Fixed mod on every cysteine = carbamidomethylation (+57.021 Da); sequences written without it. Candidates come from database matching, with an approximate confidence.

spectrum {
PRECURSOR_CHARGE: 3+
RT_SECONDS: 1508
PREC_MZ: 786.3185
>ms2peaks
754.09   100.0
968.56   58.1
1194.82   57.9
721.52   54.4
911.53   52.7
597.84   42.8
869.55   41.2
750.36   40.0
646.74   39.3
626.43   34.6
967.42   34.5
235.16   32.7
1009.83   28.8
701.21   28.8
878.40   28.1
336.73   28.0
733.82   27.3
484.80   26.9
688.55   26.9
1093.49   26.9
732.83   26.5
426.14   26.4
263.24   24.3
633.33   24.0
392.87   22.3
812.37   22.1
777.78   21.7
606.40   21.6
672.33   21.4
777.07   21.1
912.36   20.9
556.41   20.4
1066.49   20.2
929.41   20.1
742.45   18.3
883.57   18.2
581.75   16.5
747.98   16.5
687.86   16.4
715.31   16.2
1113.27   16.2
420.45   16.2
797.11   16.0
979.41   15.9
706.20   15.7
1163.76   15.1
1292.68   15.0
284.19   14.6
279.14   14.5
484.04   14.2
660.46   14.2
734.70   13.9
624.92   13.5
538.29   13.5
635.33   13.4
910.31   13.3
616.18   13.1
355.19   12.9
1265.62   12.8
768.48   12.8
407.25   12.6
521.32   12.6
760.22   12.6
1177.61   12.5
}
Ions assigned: 635.33 is y5, 750.36 is y6, 878.40 is y7, 979.41 is y8, 1093.49 is y9, 597.84 is y10++, 1265.62 is y11, 715.31 is y12++, 279.14 is b2, 426.14 is b3, 929.41 is b7, 521.32 is b4-H2O
Candidates, best first: {"YDM[Oxidation]LQM[Oxidation]DYATNTQDEEETK": "firm"}
PTMs: oxidation on M3 and oxidation on M6
Chemical formula: C96H145N23O42S2
Calculated monoisotopic mass: 2355.9359 Da
Intensity explained: 17%
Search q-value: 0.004
Protein match: Poly [ADP-ribose] polymerase 2 (PARP2, Q9UGN5)
Location: 201-219
Order not fixed by the main ion series: Y1-D2, L4-D7, E15-K19

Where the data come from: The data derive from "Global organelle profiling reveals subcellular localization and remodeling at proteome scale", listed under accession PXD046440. The study's record names Homo sapiens and Human coronavirus OC43. Conditions of this sample: strain: HEK293; material: cells. Cleaved with trypsin. Recorded with HCD fragmentation (instrument: Orbitrap Fusion Lumos). Fragment tolerance: 0.5 m/z.